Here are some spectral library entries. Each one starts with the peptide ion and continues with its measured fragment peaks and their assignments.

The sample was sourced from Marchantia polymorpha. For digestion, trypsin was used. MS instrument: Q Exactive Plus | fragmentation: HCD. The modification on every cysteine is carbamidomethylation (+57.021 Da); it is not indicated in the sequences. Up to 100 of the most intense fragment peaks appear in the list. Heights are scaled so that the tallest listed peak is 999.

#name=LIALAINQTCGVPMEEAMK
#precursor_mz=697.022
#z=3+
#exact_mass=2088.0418
> 101.071[39] [immonium Q]
> 102.055[41] [immonium E]
> 115.086[49]
> 120.081[73]
> 129.102[169] [y1-H2O]
> 130.086[48] [y1-NH3]
> 133.043[67] [immonium C(cam)]
> 136.075[50]
> 143.081[84]
> 147.112[140] [y1]
> 155.081[45]
> 157.133[62]
> 171.111[37]
> 175.118[65]
> 183.149[95]
> 185.128[108]
> 185.164[91]
> 196.071[53]
> 199.180[419] [a2]
> 200.138[36]
> 201.105[51]
> 211.143[88]
> 212.102[36]
> 213.159[48]
> 214.081[91]
> 226.082[80]
> 226.117[50]
> 227.174[284] [b2]
> 240.097[39]
> 243.108[86]
> 244.092[188]
> 256.165[92] [internal ALA]
> 257.124[97]
> 268.164[87]
> 278.153[44] [y2]
> 285.118[108]
> 288.202[115]
> 291.165[37]
> 294.145[49]
> 297.191[38]
> 298.212[235] [b3]
> 311.170[53]
> 325.185[41]
> 339.166[92]
> 340.165[51]
> 341.253[37]
> 344.156[37] [internal NQT]
> 349.189[50] [y3]
> 357.175[88]
> 358.139[65] [internal PME]
> 369.248[140] [internal IALA]
> 381.246[48]
> 394.170[32]
> 404.248[34]
> 405.253[37]
> 411.295[39] [b4]
> 418.186[307] [y7^2]
> 440.764[132]
> 454.336[46] [a5]
> 478.233[70] [y4]
> 482.332[181] [b5]
> 487.184[78] [internal PMEE]
> 495.246[32]
> 545.833[37]
> 558.222[126] [internal PMEEA]
> 568.789[259]
> 595.414[53] [b6]
> 607.274[61] [y5]
> 613.259[45]
> 613.364[98]
> 665.320[37]
> 689.257[44] [internal PMEEAM]
> 738.314[101] [y6]
> 739.307[33] [y13-NH3^2]
> 753.357[38]
> 768.387[171]
> 812.390[168]
> 835.365[999] [y7]
> 838.417[37]
> 840.392[37]
> 850.476[47]
> 863.423[55]
> 880.523[375]
> 911.456[116]
> 927.420[105]
> 929.475[86]
> 934.435[50] [y8]
> 936.518[58]
> 937.518[172]
> 982.499[65]
> 991.460[114] [y9]
> 992.445[44]
> 998.457[69]
> 1036.586[93]
> 1039.518[84]
> 1090.663[237]
> 1136.573[182]
> 1151.490[114] [y10]
> 1155.600[34]
> 1252.519[49]
Confidence: high

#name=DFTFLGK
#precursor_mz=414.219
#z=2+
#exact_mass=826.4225
> 101.108[12] [immonium K]
> 120.081[367] [immonium F]
> 129.102[125] [y1-H2O]
> 130.065[25]
> 130.086[46] [y1-NH3]
> 140.143[11]
> 147.112[78] [y1]
> 169.097[11]
> 172.075[25]
> 172.107[23]
> 175.086[126]
> 175.118[31]
> 186.123[71] [y2-H2O]
> 187.107[17] [y2-NH3]
> 190.086[40]
> 203.118[14]
> 204.134[378] [y2]
> 217.097[68]
> 218.082[21]
> 221.128[102] [internal FT-CO]
> 230.077[13]
> 231.112[17] [internal FT-H2O]
> 233.164[20] [internal FL-CO]
> 235.107[999] [a2]
> 245.091[17] [b2-H2O]
> 249.123[173] [internal FT]
> 261.159[15] [internal FL]
> 263.102[112] [b2]
> 271.183[16]
> 300.132[14]
> 301.115[28]
> 317.218[266] [y3]
> 318.144[13]
> 326.182[14]
> 343.162[14]
> 343.207[84]
> 346.139[37] [b3-H2O]
> 347.699[40] [y6-H2O^2]
> 362.207[23] [internal TFL]
> 364.149[19] [b3]
> 366.689[15]
> 375.203[12]
> 387.693[35]
> 396.208[21]
> 396.700[41]
> 405.211[37] [p-H2O^2]
> 419.227[11] [internal TFLG]
> 464.286[158] [y4]
> 465.218[20]
> 493.209[12] [b4-H2O]
> 513.314[16]
> 547.321[18] [y5-H2O]
> 565.333[420] [y5]
> 575.314[34]
> 600.345[30]
> 694.386[13] [y6-H2O]
> 704.377[14]
> 712.400[10] [y6]
Confidence: high